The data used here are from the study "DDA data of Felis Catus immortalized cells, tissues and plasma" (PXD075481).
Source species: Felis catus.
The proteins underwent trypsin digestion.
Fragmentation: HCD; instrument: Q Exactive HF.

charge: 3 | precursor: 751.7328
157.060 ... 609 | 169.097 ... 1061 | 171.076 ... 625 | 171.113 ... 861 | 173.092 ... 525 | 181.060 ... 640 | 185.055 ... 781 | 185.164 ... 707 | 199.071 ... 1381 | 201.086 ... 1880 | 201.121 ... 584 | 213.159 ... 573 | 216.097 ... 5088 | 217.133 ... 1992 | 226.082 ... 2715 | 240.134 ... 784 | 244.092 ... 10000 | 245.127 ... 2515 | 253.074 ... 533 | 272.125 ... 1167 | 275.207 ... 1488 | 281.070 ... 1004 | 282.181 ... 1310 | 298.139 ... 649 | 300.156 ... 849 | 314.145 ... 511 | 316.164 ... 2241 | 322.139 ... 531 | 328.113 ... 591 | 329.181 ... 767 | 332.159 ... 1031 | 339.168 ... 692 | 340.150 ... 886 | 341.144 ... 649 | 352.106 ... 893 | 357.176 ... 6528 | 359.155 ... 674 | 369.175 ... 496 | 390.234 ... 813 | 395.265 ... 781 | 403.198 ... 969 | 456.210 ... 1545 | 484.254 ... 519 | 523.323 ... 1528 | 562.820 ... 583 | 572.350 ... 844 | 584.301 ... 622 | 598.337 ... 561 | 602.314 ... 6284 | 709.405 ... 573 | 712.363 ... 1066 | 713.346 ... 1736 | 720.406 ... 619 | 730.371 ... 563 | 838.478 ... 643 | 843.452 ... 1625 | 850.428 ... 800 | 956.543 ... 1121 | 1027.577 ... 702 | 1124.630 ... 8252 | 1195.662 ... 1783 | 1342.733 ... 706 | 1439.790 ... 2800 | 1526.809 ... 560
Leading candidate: NEIVAEASPFAPALLQPDDKK
Probability correct: 0.99
Lower-ranked matches: none close
Calculated mass: 2252.1689 Da; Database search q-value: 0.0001; Species: Felis catus; Observed mass: 2252.177 Da; Order not fixed by the main ion series: N1-E2, V4-A7, P17-D18
Assigned peaks: AP internal (169.097); VA internal (171.113); AE-CO internal (173.092); IV-CO internal (185.164); AE internal (201.086); IV internal (213.159); a2 (216.097); PF-CO internal (217.133); b2-H2O (226.082); APA internal (240.134); b2 (244.092); PF internal (245.127); AEA internal (272.125); y2 (275.207); PAL internal (282.181); VAE internal (300.156); PFA internal (316.164); PDD internal (328.113); a3 (329.181); SPF internal (332.159); b3-H2O (339.168); b3-NH3 (340.150); QPD internal (341.144); b3 (357.176); DDK internal (359.155); y3 (390.234); PALL internal (395.265); ASPF internal (403.198); PDDK internal (456.210); PFAPA internal (484.254); PALLQ internal (523.323); y10 2+ (562.820); y5-H2O (584.301); y11 2+ (598.337); y5 (602.314); y6-H2O (712.363); y6-NH3 (713.346); y6 (730.371); y7 (843.452); y8 (956.543); y9 (1027.577); y10 (1124.630); y11 (1195.662); y12 (1342.733); y13 (1439.790); y14 (1526.809)